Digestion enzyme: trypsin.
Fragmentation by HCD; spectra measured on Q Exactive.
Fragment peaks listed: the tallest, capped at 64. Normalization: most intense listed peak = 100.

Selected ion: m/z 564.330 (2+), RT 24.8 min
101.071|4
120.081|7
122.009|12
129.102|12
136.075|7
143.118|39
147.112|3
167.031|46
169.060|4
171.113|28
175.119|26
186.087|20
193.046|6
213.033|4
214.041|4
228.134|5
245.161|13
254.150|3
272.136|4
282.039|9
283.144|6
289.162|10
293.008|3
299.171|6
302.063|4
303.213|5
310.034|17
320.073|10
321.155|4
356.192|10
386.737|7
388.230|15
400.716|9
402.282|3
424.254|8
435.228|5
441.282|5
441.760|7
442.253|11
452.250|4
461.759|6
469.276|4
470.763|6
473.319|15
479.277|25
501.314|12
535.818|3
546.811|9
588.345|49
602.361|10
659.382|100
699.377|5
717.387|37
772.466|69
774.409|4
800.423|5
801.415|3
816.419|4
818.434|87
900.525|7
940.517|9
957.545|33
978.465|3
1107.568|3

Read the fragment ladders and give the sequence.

Neutral mass 1126.645 Da (precursor m/z 564.330, 2+).

y ladder as read from the C-terminus, with water plus a proton (19.018) as the base:
y1 175.119: +156.101 = R
y2 303.213: +128.094 = K
y3 402.282: +99.069 = V
y4 473.319: +71.037 = A
y5 602.361: +129.042 = E
y6 659.382: +57.021 = G
y7 772.466: +113.084 = L/I
y8 900.525: +128.059 = Q
y9 957.545: +57.020 = G
End of the y ladder to MH+: 170.11 = a gap that fits A + V, or G + L/I (order open)

b ladder, starting at 1.007 for a proton, read from the N-terminus:
b2 171.113: +170.106 = a gap that fits A + V, or G + L/I (order open)
b3 228.134: +57.021 = G
b4 356.192: +128.058 = Q
b5 469.276: +113.084 = L/I

Reading, N- to C-terminus: <gap 170.106>GQLGEAVKR (unresolved stretches are given as masses). Read L as L or I.

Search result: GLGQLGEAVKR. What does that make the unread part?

170.106 = GL (calculated 170.106)
Its calculated mass is 1126.646 Da, and the precursor gives 1126.645.

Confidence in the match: 99%
Ions assigned:
101.07 → imm. Q
143.12 → a2
171.11 → b2
175.12 → y1
186.09 → internal-GQ
228.13 → b3
299.17 → internal-LGQ
303.21 → y2
356.19 → b4
386.74 → y7²⁺
402.28 → y3
441.28 → a5
441.76 → y8-H2O²⁺
442.25 → y8-NH3²⁺
452.25 → b5-NH3
469.28 → b5
470.76 → y9-NH3²⁺
473.32 → y4
479.28 → y9²⁺
535.82 → y10²⁺
602.36 → y5
659.38 → y6
772.47 → y7
900.53 → y8
940.52 → y9-NH3
957.55 → y9